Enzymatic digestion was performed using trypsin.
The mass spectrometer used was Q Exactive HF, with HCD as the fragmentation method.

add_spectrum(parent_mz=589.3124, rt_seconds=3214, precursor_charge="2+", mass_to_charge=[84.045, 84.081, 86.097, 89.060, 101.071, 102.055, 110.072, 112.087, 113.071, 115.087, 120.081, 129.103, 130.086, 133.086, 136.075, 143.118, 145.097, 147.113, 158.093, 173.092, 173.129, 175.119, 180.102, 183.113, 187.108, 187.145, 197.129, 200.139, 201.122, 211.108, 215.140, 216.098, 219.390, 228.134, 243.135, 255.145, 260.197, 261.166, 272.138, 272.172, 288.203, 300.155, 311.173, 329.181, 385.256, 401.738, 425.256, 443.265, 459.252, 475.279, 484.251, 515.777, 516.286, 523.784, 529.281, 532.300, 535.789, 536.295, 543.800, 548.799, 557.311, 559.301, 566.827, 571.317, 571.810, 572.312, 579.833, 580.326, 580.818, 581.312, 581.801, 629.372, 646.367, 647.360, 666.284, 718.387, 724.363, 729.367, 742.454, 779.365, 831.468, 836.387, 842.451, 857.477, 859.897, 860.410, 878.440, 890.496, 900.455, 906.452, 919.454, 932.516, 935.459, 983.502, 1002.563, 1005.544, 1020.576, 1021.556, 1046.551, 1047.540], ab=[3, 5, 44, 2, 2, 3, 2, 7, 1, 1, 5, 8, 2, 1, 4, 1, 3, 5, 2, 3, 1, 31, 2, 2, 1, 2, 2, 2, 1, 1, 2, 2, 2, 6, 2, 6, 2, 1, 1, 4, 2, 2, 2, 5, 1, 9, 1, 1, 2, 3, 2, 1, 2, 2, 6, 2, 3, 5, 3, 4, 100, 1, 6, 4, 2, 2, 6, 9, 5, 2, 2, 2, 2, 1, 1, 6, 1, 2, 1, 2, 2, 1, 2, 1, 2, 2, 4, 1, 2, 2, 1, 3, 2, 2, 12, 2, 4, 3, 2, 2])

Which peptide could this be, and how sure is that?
{"IM[+15.9949]DRFNLPR": "very strong"}

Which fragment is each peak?
175.119 y1, 272.172 y2, 385.256 y3, 646.367 y5, 401.738 y6^2+, 459.252 y7^2+, 906.452 b7, 158.093 y1-NH3, 255.145 y2-NH3, 197.129 b2-CH4SO, 729.367 b6-CH4SO, 842.451 b7-CH4SO, 557.311 precursor-CH4SO^2+, 86.097 immonium L/I, 112.087 immonium R-NH3, 120.081 immonium F

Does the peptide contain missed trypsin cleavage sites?
It contains 1, located after R4.